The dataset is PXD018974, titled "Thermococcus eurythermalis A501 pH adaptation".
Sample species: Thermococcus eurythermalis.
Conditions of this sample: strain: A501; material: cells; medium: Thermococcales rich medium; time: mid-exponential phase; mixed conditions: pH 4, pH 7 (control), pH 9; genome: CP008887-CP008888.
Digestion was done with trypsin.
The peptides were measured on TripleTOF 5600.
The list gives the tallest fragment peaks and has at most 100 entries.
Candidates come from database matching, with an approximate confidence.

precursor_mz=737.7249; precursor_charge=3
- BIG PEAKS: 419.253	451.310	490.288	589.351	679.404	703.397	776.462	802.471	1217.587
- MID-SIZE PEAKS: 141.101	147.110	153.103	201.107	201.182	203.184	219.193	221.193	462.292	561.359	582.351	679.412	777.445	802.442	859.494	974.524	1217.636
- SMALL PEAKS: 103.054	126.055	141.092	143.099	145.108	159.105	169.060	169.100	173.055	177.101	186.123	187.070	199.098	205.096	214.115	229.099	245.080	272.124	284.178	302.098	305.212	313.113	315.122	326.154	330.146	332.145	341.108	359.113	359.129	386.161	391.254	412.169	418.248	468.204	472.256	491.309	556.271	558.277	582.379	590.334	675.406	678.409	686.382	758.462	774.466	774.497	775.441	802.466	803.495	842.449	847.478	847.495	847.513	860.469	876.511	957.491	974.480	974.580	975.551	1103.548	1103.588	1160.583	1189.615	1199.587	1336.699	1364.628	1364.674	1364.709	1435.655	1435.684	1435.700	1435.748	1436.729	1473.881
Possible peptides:
* (+304.21)-NAVNVGDEGGFAPPMK(+304.21)	99%
Mods: an iTRAQ 8-plex tag on the N-terminus and an iTRAQ 8-plex tag on K16 | Elemental formula: C83[13C]14H155N25[15N]2O29S | Monoisotopic mass: 2210.1615 Da | Explained intensity: 69% | Bond coverage: 15 of 15 | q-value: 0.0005 | Protein's organism: Thermococcus eurythermalis | Observed mass: 2210.153 Da | Order taken from the database: none
Ions assigned: {"internal EG-H2O": 169.060, "internal GD": 173.055, "internal GF-CO": 177.101, "internal VN-CO": 186.123, "internal EG": 187.070, "internal PM-CO": 201.107, "internal GF": 205.096, "internal VN": 214.115, "internal PM": 229.099, "internal VGD": 272.124, "internal GDE": 302.098, "whole tag": 305.212, "internal PPM": 326.154, "internal GDEG": 359.113, "internal NVGD": 386.161, "a1": 391.254, "b1": 419.253, "y1": 451.310, "a2": 462.292, "b2": 490.288, "a3": 561.359, "y2": 582.351, "b3": 589.351, "a4": 675.406, "y3": 679.412, "b4-NH3": 686.382, "b4": 703.397, "a5": 774.466, "y4": 776.462, "b5": 802.471, "b6-NH3": 842.449, "y5": 847.495, "b6": 859.494, "b7-NH3": 957.491, "b7": 974.524, "b8": 1103.548, "b9": 1160.583, "a10": 1189.615, "b10-H2O": 1199.587, "b10": 1217.587, "b11": 1364.674, "b12": 1435.700}